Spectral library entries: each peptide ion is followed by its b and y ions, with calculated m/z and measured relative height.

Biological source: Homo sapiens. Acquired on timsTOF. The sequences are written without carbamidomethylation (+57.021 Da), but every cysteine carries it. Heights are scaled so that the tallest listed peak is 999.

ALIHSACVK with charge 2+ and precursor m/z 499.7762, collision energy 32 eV
x=298.213 y=188 b3
x=406.212 y=194 y3
x=435.271 y=29 b4
x=477.249 y=440 y4
x=522.303 y=125 b5
x=564.281 y=713 y5
x=593.341 y=215 b6
x=701.340 y=999 y6
x=753.371 y=235 b7
x=814.424 y=174 y7
x=852.440 y=210 b8

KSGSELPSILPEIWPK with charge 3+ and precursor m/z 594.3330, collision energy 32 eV
x=244.166 y=946 y2
x=350.187 y=289 b7 2+
x=385.216 y=824 y6 2+
x=430.245 y=210 y3
x=543.329 y=990 y4
x=699.367 y=868 b7
x=769.417 y=841 b14 2+
x=769.424 y=727 y6
x=786.399 y=999 b8
x=882.508 y=535 y7
x=899.483 y=403 b9

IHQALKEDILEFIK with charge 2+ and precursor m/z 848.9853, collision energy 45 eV
x=251.150 y=599 b2
x=379.209 y=999 b3
x=407.265 y=481 y3
x=450.246 y=763 b4
x=536.308 y=726 y4
x=563.330 y=82 b5
x=649.392 y=527 y5
x=691.425 y=808 b6
x=762.476 y=826 y6
x=877.503 y=173 y7
x=935.495 y=481 b8
x=1006.546 y=663 y8
x=1048.579 y=536 b9
x=1134.641 y=354 y9
x=1161.663 y=581 b10
x=1437.774 y=390 b12
x=1446.820 y=381 y12

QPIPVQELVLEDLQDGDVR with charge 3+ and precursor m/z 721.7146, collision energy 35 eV
x=345.164 y=510 y6 2+
x=663.382 y=687 b6
x=792.425 y=520 b7
x=905.509 y=489 b8
x=1004.578 y=999 b9
x=1046.475 y=552 y9

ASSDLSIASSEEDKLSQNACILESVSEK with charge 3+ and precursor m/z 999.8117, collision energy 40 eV
x=276.155 y=654 y2
x=361.135 y=799 b4
x=363.187 y=581 y3
x=462.256 y=672 y4
x=474.219 y=336 b5
x=549.288 y=418 y5
x=561.251 y=736 b6
x=568.287 y=472 y10 2+
x=674.336 y=590 b7
x=678.330 y=636 y6
x=689.338 y=999 y12 2+
x=732.854 y=627 y13 2+
x=745.373 y=400 b8
x=767.368 y=726 b15 2+
x=791.415 y=681 y7
x=853.443 y=599 y15 2+
x=904.499 y=91 y8
x=931.934 y=618 b18 2+
x=967.453 y=309 b19 2+
x=1039.999 y=699 y18 2+
x=1064.529 y=454 y9
x=1104.010 y=454 b21 2+
x=1127.031 y=463 y20 2+
x=1160.552 y=672 b22 2+
x=1162.550 y=745 y21 2+
x=1219.092 y=381 y22 2+
x=1262.608 y=681 y23 2+

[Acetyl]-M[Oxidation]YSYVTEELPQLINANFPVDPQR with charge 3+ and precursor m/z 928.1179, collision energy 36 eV
x=400.230 y=440 y3
x=515.257 y=647 y4
x=579.289 y=903 y10 2+
x=614.326 y=488 y5
x=635.831 y=767 y11 2+
x=692.373 y=639 y12 2+
x=711.378 y=743 y6
x=804.928 y=999 y14 2+
x=858.447 y=240 y7
x=972.490 y=376 y8
x=1043.527 y=160 y9
x=1157.570 y=431 y10
x=1270.654 y=176 y11
x=1608.849 y=304 y14

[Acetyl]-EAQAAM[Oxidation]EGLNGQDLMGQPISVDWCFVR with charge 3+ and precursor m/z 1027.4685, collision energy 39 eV
x=581.286 y=426 y4
x=639.819 y=999 y10 2+
x=703.848 y=554 y11 2+
x=732.359 y=598 y12 2+
x=767.366 y=382 y5
x=797.879 y=318 y13 2+
x=854.421 y=503 y14 2+
x=882.393 y=305 y6
x=911.934 y=675 y15 2+
x=981.461 y=337 y7
x=1061.496 y=76 y18 2+
x=1068.493 y=484 y8
x=1181.577 y=375 y9
x=1278.630 y=305 y10
x=1284.588 y=286 y22 2+

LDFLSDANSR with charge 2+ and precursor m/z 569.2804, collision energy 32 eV
x=229.118 y=303 b2
x=262.151 y=442 y2
x=447.231 y=581 y4
x=562.258 y=472 y5
x=649.290 y=999 y6
x=762.367 y=339 b7
x=762.374 y=333 y7
x=909.442 y=406 y8
x=1024.469 y=145 y9

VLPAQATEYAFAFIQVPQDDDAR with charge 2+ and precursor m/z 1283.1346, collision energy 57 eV
x=361.183 y=845 y3
x=476.210 y=509 y4
x=580.345 y=932 b6
x=591.237 y=413 y5
x=681.393 y=221 b7
x=810.436 y=183 b8
x=816.348 y=999 y7
x=915.417 y=903 y8
x=973.499 y=432 b9
x=1043.475 y=327 y9
x=1044.536 y=106 b10
x=1156.559 y=500 y10
x=1191.604 y=509 b11
x=1262.642 y=192 b12
x=1303.628 y=615 y11
x=1374.665 y=192 y12
x=1409.710 y=173 b13
x=1521.733 y=720 y13

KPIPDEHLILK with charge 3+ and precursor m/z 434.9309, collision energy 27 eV
x=226.155 y=567 b2
x=260.197 y=554 y2
x=312.216 y=533 y5 2+
x=339.239 y=230 b3
x=434.250 y=486 y7 2+
x=482.777 y=756 y8 2+
x=486.365 y=364 y4
x=522.298 y=169 b9 2+
x=587.845 y=574 y10 2+
x=623.424 y=371 y5
x=680.361 y=547 b6
x=752.466 y=277 y6
x=817.420 y=391 b7
x=867.493 y=196 y7
x=930.504 y=439 b8
x=964.546 y=999 y8

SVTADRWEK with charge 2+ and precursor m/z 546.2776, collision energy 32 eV
x=462.235 y=579 y3
x=618.336 y=590 y4
x=733.363 y=973 y5
x=804.400 y=999 y6
x=816.400 y=377 b7
x=905.448 y=765 y7
x=945.442 y=313 b8

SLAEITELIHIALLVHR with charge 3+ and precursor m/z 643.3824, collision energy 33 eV
x=312.178 y=654 y2
x=401.203 y=427 b4
x=411.246 y=799 y3
x=514.287 y=354 b5
x=524.330 y=627 y4
x=592.885 y=708 y10 2+
x=637.414 y=454 y5
x=657.406 y=808 y11 2+
x=707.930 y=999 y12 2+
x=708.452 y=736 y6
x=764.472 y=690 y13 2+
x=821.536 y=381 y7
x=828.993 y=581 y14 2+
x=864.512 y=890 y15 2+
x=958.594 y=581 y8
x=1071.679 y=182 y9